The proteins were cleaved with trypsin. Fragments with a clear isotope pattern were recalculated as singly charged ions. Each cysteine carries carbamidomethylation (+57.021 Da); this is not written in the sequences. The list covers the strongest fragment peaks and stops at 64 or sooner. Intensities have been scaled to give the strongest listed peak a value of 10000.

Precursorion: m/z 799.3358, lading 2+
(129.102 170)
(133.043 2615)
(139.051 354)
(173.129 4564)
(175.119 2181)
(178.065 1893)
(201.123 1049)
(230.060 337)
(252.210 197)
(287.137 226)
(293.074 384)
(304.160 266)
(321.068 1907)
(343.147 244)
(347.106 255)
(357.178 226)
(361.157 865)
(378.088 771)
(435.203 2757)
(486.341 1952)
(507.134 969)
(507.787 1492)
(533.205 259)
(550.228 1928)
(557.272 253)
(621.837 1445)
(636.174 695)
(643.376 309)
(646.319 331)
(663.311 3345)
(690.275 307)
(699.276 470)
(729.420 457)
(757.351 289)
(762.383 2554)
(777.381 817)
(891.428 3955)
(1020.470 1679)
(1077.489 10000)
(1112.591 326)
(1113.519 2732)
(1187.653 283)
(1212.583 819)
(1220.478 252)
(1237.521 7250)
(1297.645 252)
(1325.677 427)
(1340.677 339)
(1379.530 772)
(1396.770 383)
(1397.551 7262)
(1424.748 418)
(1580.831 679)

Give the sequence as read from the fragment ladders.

For the precursor at m/z 799.3358 in charge state 2+, the neutral mass is 1596.657 Da.

The y series is read from the C-terminus and starts from water plus a proton (19.018):
y1 175.119: +156.101 = R
y2 304.160: +129.041 = E
y3 435.203: +131.043 = M
y4 550.228: +115.025 = D
y5 663.311: +113.083 = L/I
y6 762.383: +99.072 = V
y7 891.428: +129.045 = E
y8 1020.470: +129.042 = E
y9 1077.489: +57.019 = G
y10 1237.521: +160.032 = C(+57.02)
y11 1397.551: +160.030 = C(+57.02)
The last y ion falls 200.11 short of MH+, which corresponds to a mass that would fit L/I + S, or T + V

With a proton (1.007) as the starting point, the b ladder from the N-terminus reads:
b2 201.123: +200.116 = a mass that would fit L/I + S, or T + V
b3 361.157: +160.034 = C(+57.02)

Partial sequence: <gap 200.116>CCGEEVLDMER. Read L as L or I.

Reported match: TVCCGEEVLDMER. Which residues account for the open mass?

200.116 = TV (calculated 200.116)
Whole peptide: calculated 1596.658 Da, measured 1596.657.

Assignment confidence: secure, 99%
Fragment annotation:
| m/z | ion |
|---|---|
| 133.04 | immonium C(cam) |
| 173.13 | a2 |
| 175.12 | y1 |
| 201.12 | b2 |
| 287.14 | y2-NH3 |
| 293.07 | int CC-CO |
| 304.16 | y2 |
| 321.07 | int CC |
| 343.15 | b3-H2O |
| 361.16 | b3 |
| 378.09 | int CCG |
| 435.20 | y3 |
| 507.13 | int CCGE |
| 533.21 | y4-NH3 |
| 550.23 | y4 |
| 663.31 | y5 |
| 690.28 | y11-H2O++ |
| 699.28 | y11++ |
| 762.38 | y6 |
| 891.43 | y7 |
| 1020.47 | y8 |
| 1077.49 | y9 |
| 1220.48 | y10-NH3 |
| 1237.52 | y10 |
| 1379.53 | y11-H2O |
| 1397.55 | y11 |